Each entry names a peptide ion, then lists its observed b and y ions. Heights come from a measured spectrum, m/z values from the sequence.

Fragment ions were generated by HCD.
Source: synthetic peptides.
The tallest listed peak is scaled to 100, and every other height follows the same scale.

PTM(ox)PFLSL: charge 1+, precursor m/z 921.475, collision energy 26
332.2180 -- 5 "y3+"
346.1431 -- 55 "b3+"
443.1959 -- 4 "b4+"
479.2864 -- 4 "y4+"
576.3392 -- 100 "y5+"
590.2643 -- 33 "b5+"
703.3484 -- 74 "b6+"
723.3746 -- 17 "y6+"
790.3804 -- 29 "b7+"

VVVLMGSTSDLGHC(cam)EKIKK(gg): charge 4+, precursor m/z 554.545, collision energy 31
199.1441 -- 56 "b2+"
261.1557 -- 13 "y1+"
298.2125 -- 16 "b3+"
389.2507 -- 11 "y2+"
409.5606 -- 2 "y9+++"
411.2966 -- 5 "b4+"
460.2551 -- 2 "y6++"
476.9136 -- 2 "y11+++"
502.3347 -- 3 "y3+"
510.5962 -- 2 "y12+++"
528.7845 -- 4 "y7++"
539.6069 -- 1 "y13+++"
542.3371 -- 2 "b5+"
557.2953 -- 13 "y8++"
558.6140 -- 3 "y14+++"
602.2942 -- 14 "y15+++"
613.8373 -- 14 "y9++"
630.4297 -- 2 "y4+"
639.9889 -- 2 "y16+++"
671.3508 -- 14 "y10++"
673.0117 -- 2 "y17+++"
714.8668 -- 25 "y11++"
759.4723 -- 2 "y5+"
765.3907 -- 18 "y12++"
808.9067 -- 20 "y13++"
837.4174 -- 100 "y14++"
902.9377 -- 83 "y15++"
919.5030 -- 5 "y6+"
959.4797 -- 14 "y16++"
1056.5619 -- 2 "y7+"
1113.5834 -- 3 "y8+"
1226.6674 -- 2 "y9+"

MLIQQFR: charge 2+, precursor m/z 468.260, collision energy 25
175.1190 -- 15 "y1+"
245.1318 -- 52 "b2+"
289.6559 -- 3 "y4++"
322.1874 -- 6 "y2+"
346.1979 -- 17 "y5++"
358.2159 -- 5 "b3+"
402.7400 -- 5 "y6++"
450.2459 -- 18 "y3+"
578.3045 -- 63 "y4+"
691.3886 -- 100 "y5+"
804.4727 -- 22 "y6+"

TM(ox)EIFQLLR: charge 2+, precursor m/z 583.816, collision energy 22
175.1190 -- 21 "y1+"
249.0903 -- 75 "b2+"
288.2030 -- 18 "y2+"
378.1329 -- 43 "b3+"
401.2871 -- 16 "y3+"
491.2170 -- 41 "b4+"
529.3456 -- 25 "y4+"
533.2917 -- 21 "y8++"
638.2854 -- 8 "b5+"
676.4141 -- 82 "y5+"
766.3440 -- 5 "b6+"
789.4981 -- 35 "y6+"
879.4280 -- 7 "b7+"
918.5407 -- 100 "y7+"
992.5121 -- 6 "b8+"
1065.5762 -- 2 "y8+"